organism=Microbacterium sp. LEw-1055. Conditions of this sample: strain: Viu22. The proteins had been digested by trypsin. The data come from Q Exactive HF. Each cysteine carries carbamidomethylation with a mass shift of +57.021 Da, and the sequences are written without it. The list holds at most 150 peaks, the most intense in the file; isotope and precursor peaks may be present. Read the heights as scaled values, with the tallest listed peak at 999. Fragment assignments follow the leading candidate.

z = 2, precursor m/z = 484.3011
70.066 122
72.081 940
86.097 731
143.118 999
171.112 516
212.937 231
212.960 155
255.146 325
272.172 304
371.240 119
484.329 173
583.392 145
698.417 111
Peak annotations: y2 +PR at 272.172 | y3 +V at 371.240 | y5 +VL at 583.392 | y6 +D at 698.417 | b2 +GI at 171.112 | y2-NH3 at 255.146 | a2 at 143.118 | immonium P at 70.066 | immonium V at 72.081 | immonium L/I at 86.097
Proposed peptides:
  GIVDVLVPR - 0.85
  GLVDVLVPR - 0.15
These differ only by I and L, which have the same mass.
Modified residues: none | Bond coverage: 5 of 8 | Order not fixed by the main ion series: G1-I2, V5-L6, P8-R9